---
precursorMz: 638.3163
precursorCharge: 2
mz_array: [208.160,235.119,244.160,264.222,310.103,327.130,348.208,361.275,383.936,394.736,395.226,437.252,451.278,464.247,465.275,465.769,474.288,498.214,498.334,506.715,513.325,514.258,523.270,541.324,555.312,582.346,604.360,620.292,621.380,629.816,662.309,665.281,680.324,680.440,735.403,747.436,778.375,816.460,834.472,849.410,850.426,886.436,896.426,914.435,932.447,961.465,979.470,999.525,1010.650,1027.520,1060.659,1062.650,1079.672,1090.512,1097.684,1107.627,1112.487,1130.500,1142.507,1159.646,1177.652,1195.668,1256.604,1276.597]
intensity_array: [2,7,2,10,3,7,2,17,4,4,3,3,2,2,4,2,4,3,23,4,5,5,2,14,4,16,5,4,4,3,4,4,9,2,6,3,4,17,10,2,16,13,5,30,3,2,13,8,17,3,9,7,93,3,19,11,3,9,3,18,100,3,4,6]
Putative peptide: S[Phospho]PAR[Label:13C(6)]IS[Phospho]PHIK[Label:2H(4)] (confident, 99%)
Modified residues: phosphorylation on S1, a heavy SILAC label on R4, phosphorylation on S6 and a SILAC label on K10
Calculated mass: 1274.6183 Da
Intensity explained: 18%
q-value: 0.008
From protein: AT-rich interactive domain-containing protein 4A (ARID4A, P29374)
Residues: 1140-1149
Protein's organism: Homo sapiens
Neutral mass: 1274.618 Da
Assignments: 264.222 y2 | 498.334 y4 | 498.214 b4 | 506.715 b8²⁺ | 680.440 y6-H3PO4 | 1010.650 y9-H3PO4 | 513.325 b5-H3PO4 | 680.324 b6-H3PO4 | 914.435 b8-H3PO4 | 1027.520 b9-H3PO4 | 514.258 b9-H3PO4²⁺ | 629.816 precursor-NH3²⁺

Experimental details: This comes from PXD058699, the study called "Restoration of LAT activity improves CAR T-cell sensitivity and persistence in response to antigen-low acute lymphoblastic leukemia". This one is from Homo sapiens. The digest was prepared with trypsin. MS/MS acquired on Q Exactive HF-X. Processing: isotope clusters collapsed and converted to charge 1; other peaks left as measured.